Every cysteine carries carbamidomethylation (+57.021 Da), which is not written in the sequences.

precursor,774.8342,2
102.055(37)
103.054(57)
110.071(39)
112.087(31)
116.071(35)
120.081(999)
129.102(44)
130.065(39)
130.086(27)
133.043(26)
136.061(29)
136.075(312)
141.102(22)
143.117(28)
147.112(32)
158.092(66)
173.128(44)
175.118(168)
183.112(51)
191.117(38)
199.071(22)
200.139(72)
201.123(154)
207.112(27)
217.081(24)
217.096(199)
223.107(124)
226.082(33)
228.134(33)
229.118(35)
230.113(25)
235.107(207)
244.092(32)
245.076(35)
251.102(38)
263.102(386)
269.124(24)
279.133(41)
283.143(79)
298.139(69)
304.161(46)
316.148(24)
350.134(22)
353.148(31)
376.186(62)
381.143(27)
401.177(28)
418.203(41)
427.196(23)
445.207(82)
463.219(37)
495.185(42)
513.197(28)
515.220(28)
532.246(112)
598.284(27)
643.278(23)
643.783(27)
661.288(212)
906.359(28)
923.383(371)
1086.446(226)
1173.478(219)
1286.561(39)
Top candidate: FDLSYFDENNER
Estimated confidence: very high, 99%
Error: +0.6 ppm; Backbone bonds with an ion: 9 of 11; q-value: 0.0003; Taxon: Brugia malayi; Precursor neutral mass: 1547.654 Da; Order not shown by the fragments: F1-D2, F6-D7
Ions assigned:
| m/z | ion |
|---|---|
| 120.081 | imm. F |
| 263.102 | b2 |
| 923.383 | y7 |
| 136.075 | imm. Y |
| 1086.446 | y8 |
| 1173.478 | y9 |
| 661.288 | y5 |
| 235.107 | a2 |
| 175.118 | y1 |
| 201.123 | internal LS |
| 223.107 | internal SY-CO |
| 532.246 | y4 |
| 445.207 | b4-H2O |
| 298.139 | internal DLS-H2O |
| 158.092 | y1-NH3 |
| 376.186 | b3 |
| 183.112 | internal LS-H2O |
| 304.161 | y2 |
| 173.128 | internal LS-CO |
| 418.203 | y3 |
| 1286.561 | y10 |
| 251.102 | internal SY |
| 102.055 | imm. E |
| 463.219 | b4 |
| 229.118 | internal DL |
| 245.076 | internal DE |
| 226.082 | internal EN-H2O |
| 244.092 | internal EN |
| 112.087 | imm. R-NH3 |
| 513.197 | internal SYFD |
| 401.177 | y3-NH3 |
| 906.359 | y7-NH3 |
| 515.220 | y4-NH3 |
| 643.783 | y10^2 |
| 316.148 | internal DLS |
| 217.081 | internal DE-CO |
| 643.278 | y5-H2O |

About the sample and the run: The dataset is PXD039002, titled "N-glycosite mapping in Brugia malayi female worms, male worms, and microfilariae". The material is from Brugia malayi. The protease used was trypsin. Precursors were fragmented using HCD; instrument: Q Exactive.